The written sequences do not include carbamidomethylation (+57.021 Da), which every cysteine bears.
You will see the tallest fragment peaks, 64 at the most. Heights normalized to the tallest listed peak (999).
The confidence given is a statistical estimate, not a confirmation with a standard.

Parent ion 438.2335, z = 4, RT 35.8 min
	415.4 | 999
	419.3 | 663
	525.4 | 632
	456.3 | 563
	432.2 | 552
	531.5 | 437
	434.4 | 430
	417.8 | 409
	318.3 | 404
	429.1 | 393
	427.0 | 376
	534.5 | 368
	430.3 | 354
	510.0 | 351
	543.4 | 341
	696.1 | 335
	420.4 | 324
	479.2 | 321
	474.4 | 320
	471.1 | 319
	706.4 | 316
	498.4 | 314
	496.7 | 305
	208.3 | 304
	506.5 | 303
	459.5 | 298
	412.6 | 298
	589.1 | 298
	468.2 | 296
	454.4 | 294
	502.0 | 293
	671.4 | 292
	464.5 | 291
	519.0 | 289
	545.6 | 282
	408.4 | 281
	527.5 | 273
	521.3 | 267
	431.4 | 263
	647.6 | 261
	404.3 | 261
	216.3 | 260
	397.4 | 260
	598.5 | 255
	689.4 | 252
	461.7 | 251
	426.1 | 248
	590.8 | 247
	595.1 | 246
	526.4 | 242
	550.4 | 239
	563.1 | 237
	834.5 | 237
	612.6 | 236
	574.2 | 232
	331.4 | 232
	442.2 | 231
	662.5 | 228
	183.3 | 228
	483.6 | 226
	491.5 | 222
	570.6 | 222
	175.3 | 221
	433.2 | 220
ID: SKIGSTDNIKYQPGGGK 0.99
Modifications: none
Chemical formula: C75H124N22O26
Precursor mass error: -0.5 ppm
Share of listed intensity explained: 28%
Cleavages seen: 10 of 16
Organism: Pogona vitticeps
Neutral mass: 1748.905 Da
Peak identities: 318.3 y(4), 415.4 y(5), 543.4 y(6), 706.4 y(7), 834.5 y(8), 417.8 y(8)++, 474.4 y(9)++, 531.5 y(10)++, 589.1 y(11)++, 427.0 y(12)+++, 216.3 b(2), 689.4 b(7), 525.4 y(6)-H2O, 671.4 b(7)-H2O, 526.4 y(6)-H2O isotope

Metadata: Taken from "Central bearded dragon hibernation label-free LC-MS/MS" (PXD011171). Species: Pogona vitticeps. The digestion used trypsin. Mass spectrometer used: Orbitrap Fusion Lumos. The fragment scans are low resolution (about ±0.5 m/z).